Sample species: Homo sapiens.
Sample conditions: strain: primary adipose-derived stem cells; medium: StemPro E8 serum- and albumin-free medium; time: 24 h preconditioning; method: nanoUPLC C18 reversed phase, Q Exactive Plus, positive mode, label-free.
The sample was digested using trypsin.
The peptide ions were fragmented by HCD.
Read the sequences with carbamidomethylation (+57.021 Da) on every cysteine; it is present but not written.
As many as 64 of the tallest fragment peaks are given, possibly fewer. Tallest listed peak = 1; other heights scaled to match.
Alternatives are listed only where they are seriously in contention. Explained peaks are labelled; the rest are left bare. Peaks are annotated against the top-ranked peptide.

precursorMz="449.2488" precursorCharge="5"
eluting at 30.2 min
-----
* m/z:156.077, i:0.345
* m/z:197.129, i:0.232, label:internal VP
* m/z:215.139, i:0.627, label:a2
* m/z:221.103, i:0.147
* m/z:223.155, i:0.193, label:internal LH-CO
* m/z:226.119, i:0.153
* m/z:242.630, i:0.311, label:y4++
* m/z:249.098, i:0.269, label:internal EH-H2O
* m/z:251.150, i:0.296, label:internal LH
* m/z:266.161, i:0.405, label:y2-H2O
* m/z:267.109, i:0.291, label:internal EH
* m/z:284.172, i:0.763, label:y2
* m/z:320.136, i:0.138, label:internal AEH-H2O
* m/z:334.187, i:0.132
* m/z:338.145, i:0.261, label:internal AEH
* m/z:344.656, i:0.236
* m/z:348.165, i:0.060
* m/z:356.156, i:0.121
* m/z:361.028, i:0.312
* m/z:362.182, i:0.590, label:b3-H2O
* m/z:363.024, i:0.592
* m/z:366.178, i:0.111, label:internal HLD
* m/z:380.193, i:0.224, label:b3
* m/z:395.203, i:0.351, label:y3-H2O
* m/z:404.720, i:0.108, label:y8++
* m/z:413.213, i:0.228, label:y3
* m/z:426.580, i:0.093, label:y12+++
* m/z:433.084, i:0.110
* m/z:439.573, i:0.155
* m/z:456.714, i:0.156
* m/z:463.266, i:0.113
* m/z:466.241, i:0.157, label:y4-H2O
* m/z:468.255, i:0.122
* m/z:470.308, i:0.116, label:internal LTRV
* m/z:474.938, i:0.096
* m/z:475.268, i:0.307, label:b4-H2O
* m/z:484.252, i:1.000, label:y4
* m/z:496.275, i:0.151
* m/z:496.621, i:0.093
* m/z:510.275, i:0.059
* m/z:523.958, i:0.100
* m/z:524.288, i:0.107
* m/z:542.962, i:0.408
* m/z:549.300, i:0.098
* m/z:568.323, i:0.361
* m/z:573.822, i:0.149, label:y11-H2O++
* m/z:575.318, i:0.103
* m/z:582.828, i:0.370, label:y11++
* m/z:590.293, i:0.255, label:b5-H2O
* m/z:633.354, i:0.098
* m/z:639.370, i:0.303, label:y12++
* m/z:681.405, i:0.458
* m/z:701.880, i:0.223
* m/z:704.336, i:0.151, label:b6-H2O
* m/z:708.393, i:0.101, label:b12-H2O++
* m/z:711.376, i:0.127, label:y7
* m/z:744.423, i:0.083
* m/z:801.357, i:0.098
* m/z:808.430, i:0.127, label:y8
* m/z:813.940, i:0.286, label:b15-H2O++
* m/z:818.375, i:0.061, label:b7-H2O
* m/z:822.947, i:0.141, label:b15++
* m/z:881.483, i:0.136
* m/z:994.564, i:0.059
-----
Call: ELHLDNNKLTRVPGGLAEHK isolated at M+1
Match probability: 90%
Alternative assignments: none
Chemical formula: C97H161N31O30
From protein: Decorin (DCN, P07585)
Location: 273-292
Organism: Homo sapiens
Measured neutral mass: 2241.208 Da (M+1 peak)
Stretches of unproven order: E1-H3, L4-K8, T10-V12, H19-K20